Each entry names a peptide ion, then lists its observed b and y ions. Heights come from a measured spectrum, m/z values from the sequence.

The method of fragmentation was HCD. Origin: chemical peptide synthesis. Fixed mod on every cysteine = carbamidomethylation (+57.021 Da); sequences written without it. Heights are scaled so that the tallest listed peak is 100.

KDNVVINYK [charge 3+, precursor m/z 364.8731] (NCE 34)
147.113  100 y1
244.129  38 b2
269.155  3 y4^2+
310.176  88 y2
358.172  55 b3
424.219  69 y3
457.241  65 b4
537.303  79 y4
556.309  9 b5
636.372  10 y5

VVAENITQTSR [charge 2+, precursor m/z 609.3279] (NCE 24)
175.119  4 y1
199.144  87 b2
262.151  8 y2
270.181  24 b3
363.199  16 y3
399.224  13 b4
410.220  3 y7^2+
474.741  3 y8^2+
491.257  17 y4
510.259  31 y9^2+
513.267  8 b5
559.794  12 y10^2+
592.305  85 y5
626.351  13 b6
705.389  19 y6
727.398  2 b7
819.432  39 y7
855.457  2 b8
948.474  27 y8
956.505  1 b9
1019.512  100 y9
1043.537  1 b10
1118.580  3 y10

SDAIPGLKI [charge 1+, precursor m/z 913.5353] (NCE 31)
203.066  4 b2
260.197  15 y2
274.103  29 b3
373.281  4 y3
387.187  5 b4
430.302  3 y4
527.355  100 y5
541.262  4 b6
640.439  3 y6
654.346  3 b7
711.476  4 y7

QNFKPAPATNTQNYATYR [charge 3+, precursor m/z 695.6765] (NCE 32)
175.119  43 y1
243.109  38 b2
338.182  26 y2
439.230  33 y3
458.220  13 y7^2+
510.267  53 y4
673.330  51 y5
686.362  14 b6
787.373  100 y6
788.381  58 b14^2+
915.432  61 y7
955.500  15 b9
1016.480  35 y8
1130.522  29 y9

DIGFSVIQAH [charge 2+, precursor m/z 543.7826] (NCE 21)
156.077  4 y1
227.114  4 y2
229.118  45 b2
286.140  31 b3
327.682  1 y6^2+
355.172  9 y3
401.216  4 y7^2+
429.727  8 y8^2+
433.208  17 b4
468.257  23 y4
486.269  3 y9^2+
520.240  6 b5
567.325  15 y5
619.309  5 b6
654.357  64 y6
732.393  2 b7
801.425  13 y7
858.447  100 y8
860.451  1 b8
931.488  1 b9

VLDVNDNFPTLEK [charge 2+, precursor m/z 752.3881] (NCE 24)
147.113  11 y1
213.160  47 b2
276.155  16 y2
328.187  83 b3
389.239  8 y3
427.255  20 b4
490.287  5 y4
539.264  7 y9^2+
541.298  6 b5
587.340  73 y5
588.798  6 y10^2+
646.312  8 y11^2+
656.325  5 b6
702.854  14 y12^2+
734.408  19 y6
770.368  3 b7
848.451  21 y7
917.436  11 b8
963.478  31 y8
1014.489  1 b9
1077.521  100 y9
1115.537  1 b10
1176.589  30 y10
1228.621  2 b11
1291.616  94 y11
1357.663  3 b12
1404.701  4 y12

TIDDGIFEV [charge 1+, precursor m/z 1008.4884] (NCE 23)
394.197  23 y3
445.193  12 b4
502.214  55 b5
615.298  100 b6
679.330  13 y6
762.367  54 b7
794.357  30 y7
891.409  62 b8